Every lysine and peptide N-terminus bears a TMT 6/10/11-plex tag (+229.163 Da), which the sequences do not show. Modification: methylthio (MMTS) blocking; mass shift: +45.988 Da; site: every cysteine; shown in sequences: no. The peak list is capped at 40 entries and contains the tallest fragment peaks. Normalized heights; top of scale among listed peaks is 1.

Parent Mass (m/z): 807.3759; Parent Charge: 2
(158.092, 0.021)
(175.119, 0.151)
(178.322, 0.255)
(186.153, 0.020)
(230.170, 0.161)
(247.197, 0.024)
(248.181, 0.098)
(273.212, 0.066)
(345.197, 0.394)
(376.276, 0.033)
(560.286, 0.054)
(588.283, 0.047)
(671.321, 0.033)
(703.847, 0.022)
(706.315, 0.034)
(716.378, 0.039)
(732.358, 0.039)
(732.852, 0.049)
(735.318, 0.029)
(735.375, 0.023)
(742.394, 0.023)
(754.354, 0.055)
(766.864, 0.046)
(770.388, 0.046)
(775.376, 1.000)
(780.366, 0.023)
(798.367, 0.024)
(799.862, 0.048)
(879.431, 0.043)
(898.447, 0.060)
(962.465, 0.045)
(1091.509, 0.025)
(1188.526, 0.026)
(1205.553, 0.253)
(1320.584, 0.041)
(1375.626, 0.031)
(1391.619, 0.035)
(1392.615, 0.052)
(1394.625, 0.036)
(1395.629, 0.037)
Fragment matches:
ion	m/z
y(1)+ +R	175.119
y(6)+	780.366
y(7)+ +V	879.431
b(1)+ +N(+0.98)	345.197
b(3)+ +NE	588.283
b(4)+ +M(+15.99)	735.318
y(1)-NH3+	158.092
y(8)-CH4SO+	962.465
b(4)-CH4SO+	671.321
b(5)-CH4SO+	770.388
b(6)-CH4SO+	898.447
b(7)-H2O+	1091.509
b(8)-H2O+	1205.553
b(10)-CH4SO+	1375.626
a(3)+	560.286
parent-CH4SO++	775.376
parent-H2O++	798.367
tag ion	230.170
Best match: N(+0.98)NEM(+15.99)VQFNTDR [98%]
PTMs: deamidation on N1 and oxidation on M4
Formula: C63[13C]4H105N18[15N]O25S
Precursor mass error: +1.1 ppm
Share of listed intensity explained: 69%
Bond coverage: 5 of 10
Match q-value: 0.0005
Protein: Myotilin (Myot, Q9JIF9)
Protein positions: 383-393
Protein's organism: Mus musculus
Precursor neutral mass: 1612.737 Da
Order not fixed by the main ion series: N2-E3, Q6-D10

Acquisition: Derived from Mus musculus. Conditions of this sample: strain: C57BL/6J; material: quadriceps muscle; extract: TiO2 phosphopeptide enrichment (acetyl-lysine flow-through); sex: male; mixed groups: young, aged, aged + Corylin, pooled reference. The protease here was trypsin. Acquisition instrument: Orbitrap Fusion Lumos.